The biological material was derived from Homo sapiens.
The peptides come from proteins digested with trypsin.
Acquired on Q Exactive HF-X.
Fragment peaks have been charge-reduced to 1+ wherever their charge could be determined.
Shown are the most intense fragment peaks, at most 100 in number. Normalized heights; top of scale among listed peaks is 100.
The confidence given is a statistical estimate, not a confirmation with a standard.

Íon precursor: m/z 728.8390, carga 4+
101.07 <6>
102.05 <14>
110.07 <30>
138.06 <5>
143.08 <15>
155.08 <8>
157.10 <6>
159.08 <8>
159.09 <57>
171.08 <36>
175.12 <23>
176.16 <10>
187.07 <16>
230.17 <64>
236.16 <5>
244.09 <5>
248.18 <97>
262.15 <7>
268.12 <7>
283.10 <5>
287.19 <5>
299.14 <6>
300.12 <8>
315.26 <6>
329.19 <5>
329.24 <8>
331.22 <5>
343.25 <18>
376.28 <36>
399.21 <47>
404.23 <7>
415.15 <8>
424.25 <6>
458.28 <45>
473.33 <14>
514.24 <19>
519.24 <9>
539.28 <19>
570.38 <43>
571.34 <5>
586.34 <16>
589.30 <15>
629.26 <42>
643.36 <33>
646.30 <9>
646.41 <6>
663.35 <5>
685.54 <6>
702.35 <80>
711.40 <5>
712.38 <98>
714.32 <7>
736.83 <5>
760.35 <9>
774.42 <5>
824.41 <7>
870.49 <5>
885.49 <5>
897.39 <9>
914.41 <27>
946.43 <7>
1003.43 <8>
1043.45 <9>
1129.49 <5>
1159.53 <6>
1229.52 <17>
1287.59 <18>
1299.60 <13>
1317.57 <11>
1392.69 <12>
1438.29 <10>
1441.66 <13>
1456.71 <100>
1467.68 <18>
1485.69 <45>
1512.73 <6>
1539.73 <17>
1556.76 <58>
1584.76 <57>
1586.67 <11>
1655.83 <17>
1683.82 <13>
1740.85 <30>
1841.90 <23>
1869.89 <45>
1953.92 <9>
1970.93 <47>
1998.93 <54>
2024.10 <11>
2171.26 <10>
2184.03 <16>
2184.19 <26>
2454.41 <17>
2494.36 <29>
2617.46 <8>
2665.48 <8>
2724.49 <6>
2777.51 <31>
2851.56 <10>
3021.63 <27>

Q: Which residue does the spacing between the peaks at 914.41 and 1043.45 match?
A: The two peaks differ by 129.04; this matches glutamate (E), residue mass 129.04.

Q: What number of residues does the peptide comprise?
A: A total of 25 residues.

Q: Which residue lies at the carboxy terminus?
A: Arginine (R)

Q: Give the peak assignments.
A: 175.12: y1 +R, 262.15: y2 +S, 399.21: y3 +H, 514.24: y4 +D, 629.26: y5 +D, 914.41: y7 +WV, 1043.45: y8 +E, 1229.52: y10 +GE, 646.30: b5, 1003.43: b9, 1159.53: b10 +R, 1287.59: b11 +Q, 1485.69: b13 +PT, 1584.76: b14 +V, 1683.82: b15 +V, 1740.85: b16 +G, 1869.89: b17 +E, 1998.93: b18 +E, 897.39: y7-NH3, 1467.68: b13-H2O, 1317.57: b23-NH3(2+), 1556.76: a14, 1655.83: a15, 1841.90: a17, 1970.93: a18, 101.07: immonium Q, 102.05: immonium E, 110.07: immonium H, 159.09: immonium W

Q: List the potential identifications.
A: RC[Carbamidomethyl]VTEGQGDRQPTVVGEEWVDDHSR
Assignment confidence: 99%
Other candidates: -

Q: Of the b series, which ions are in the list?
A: b5, b9, b10, b11, b13, b14, b15, b16, b17 and b18.

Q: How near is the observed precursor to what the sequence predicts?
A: The calculated value is m/z 728.8390, and the resulting error is +0.1 ppm.

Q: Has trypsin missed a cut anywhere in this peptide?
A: After R1 and R10; 2 in total.

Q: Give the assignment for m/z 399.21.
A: m/z 399.21 is identified as y3, representing the last 3 residues (HSR), charge 1+.